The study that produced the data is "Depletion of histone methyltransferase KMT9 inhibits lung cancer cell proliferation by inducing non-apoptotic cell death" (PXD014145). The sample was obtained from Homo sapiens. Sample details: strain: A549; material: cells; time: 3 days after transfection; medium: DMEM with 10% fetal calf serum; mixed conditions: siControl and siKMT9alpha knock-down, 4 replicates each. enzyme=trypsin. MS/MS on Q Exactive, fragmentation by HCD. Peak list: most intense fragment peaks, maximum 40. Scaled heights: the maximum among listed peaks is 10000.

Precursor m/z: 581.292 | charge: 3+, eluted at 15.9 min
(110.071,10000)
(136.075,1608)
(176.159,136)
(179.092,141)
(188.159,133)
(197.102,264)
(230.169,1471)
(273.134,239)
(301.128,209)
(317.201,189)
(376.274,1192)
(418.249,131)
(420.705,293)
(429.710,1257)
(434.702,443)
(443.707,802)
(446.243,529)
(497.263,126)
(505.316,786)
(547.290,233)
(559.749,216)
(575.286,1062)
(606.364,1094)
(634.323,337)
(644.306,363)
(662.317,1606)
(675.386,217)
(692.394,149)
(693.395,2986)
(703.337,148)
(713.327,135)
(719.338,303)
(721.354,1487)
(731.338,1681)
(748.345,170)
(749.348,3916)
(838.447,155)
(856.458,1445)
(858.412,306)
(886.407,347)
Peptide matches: {"[TMT6plex]-SEESSHYSTEK[TMT6plex]": "confident, 99%"}
Modified residues: a TMT 6/10/11-plex tag on the N-terminus and a TMT 6/10/11-plex tag on K11; Formula: C68[13C]8H118N16[15N]2O28; Bond coverage: 10 of 10; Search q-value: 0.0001; Source protein: Double-stranded RNA-specific adenosine deaminase (ADAR, P55265); Measured neutral mass: 1740.854 Da; Order not shown by the fragments: none
Peak identities: {"immonium H": 110.071, "immonium Y": 136.075, "whole tag": 230.169, "int(HY-CO)": 273.134, "int(HY)": 301.128, "b1": 317.201, "y1": 376.274, "a2": 418.249, "b6-H2O^2": 434.702, "b6^2": 443.707, "b2": 446.243, "y6^2": 497.263, "y2": 505.316, "a3": 547.290, "b8-H2O^2": 559.749, "b3": 575.286, "y3": 606.364, "a4": 634.323, "b4-H2O": 644.306, "b4": 662.317, "y4-H2O": 675.386, "y4": 693.395, "a5": 721.354, "b5-H2O": 731.338, "b5": 749.348, "y5-H2O": 838.447, "y5": 856.458, "a6": 858.412, "b6": 886.407}